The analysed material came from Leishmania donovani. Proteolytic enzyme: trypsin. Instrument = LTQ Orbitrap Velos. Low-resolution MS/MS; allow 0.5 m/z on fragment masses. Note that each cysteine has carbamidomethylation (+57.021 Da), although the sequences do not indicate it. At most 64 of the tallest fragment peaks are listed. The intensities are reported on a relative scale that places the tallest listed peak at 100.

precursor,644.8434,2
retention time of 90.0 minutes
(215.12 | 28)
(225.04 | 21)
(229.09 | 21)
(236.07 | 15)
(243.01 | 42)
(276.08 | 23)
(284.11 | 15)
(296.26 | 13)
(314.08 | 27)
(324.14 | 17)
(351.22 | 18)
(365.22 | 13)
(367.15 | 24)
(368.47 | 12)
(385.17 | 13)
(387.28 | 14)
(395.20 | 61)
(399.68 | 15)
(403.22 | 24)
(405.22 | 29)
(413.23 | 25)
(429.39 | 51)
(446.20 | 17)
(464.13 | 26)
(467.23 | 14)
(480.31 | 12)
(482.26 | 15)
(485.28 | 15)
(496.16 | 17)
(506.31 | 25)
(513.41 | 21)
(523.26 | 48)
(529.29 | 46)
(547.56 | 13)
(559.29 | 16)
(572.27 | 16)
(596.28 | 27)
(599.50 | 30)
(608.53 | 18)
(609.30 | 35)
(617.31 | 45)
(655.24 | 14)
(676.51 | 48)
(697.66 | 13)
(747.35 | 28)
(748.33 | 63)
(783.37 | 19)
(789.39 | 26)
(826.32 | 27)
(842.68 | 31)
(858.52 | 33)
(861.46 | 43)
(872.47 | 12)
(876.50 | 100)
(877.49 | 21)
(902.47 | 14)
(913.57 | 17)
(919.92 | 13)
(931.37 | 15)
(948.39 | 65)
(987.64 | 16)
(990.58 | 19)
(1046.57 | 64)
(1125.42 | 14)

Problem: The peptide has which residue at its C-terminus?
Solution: Arginine, written R.

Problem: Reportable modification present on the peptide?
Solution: No reportable modification.

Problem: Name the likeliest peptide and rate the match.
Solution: {"ELAVQIETETR": "very high, 99%"}

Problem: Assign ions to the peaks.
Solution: 215.12: a2; 225.04: b2-H2O; 243.01: b2; 276.08: y2; 314.08: b3; 385.17: a4; 395.20: b4-H2O; 405.22: y3; 413.23: b4; 506.31: y4; 523.26: b5-H2O; 748.33: y6; 783.37: b7; 876.50: y7; 877.49: y7 13C; 1046.57: y9

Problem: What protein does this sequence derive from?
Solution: RNA helicase (LDBPK_070130, E9B909), residues 220 to 230.

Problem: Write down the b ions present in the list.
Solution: b2, b3, b4 and b7.